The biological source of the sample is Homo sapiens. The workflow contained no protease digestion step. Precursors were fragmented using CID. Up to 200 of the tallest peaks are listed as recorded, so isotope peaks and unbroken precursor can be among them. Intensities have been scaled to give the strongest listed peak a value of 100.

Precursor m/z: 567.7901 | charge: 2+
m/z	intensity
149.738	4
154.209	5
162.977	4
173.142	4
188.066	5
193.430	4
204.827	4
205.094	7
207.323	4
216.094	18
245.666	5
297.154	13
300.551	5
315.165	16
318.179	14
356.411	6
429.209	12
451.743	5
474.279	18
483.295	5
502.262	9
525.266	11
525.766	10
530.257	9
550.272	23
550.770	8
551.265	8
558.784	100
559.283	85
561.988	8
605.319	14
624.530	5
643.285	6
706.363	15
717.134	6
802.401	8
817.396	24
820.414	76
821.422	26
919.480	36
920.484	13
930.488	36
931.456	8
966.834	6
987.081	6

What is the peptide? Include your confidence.
NTVNTMRLW (confidence 99%)

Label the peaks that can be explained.
205.094 is y1; 318.179 is y2; 474.279 is y3; 605.319 is y4; 706.363 is y5; 820.414 is y6; 919.480 is y7; 216.094 is b2; 315.165 is b3; 429.209 is b4; 530.257 is b5; 817.396 is b7; 930.488 is b8; 802.401 is y6-H2O; 502.262 is y8-NH3++; 297.154 is b3-H2O; 643.285 is b6-H2O; 558.784 is p-H2O++; 559.283 is p-H2O++ M+1; 821.422 is y6 M+1; 920.484 is y7 M+1

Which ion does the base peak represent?
That's p-H2O++ at m/z 558.784, in other words the whole peptide after loss of water.

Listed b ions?
b2, b3, b4, b5, b7 and b8.

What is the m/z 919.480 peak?
The signal at m/z 919.480 corresponds to y7, namely the last 7 residues (VNTMRLW), charge 1+.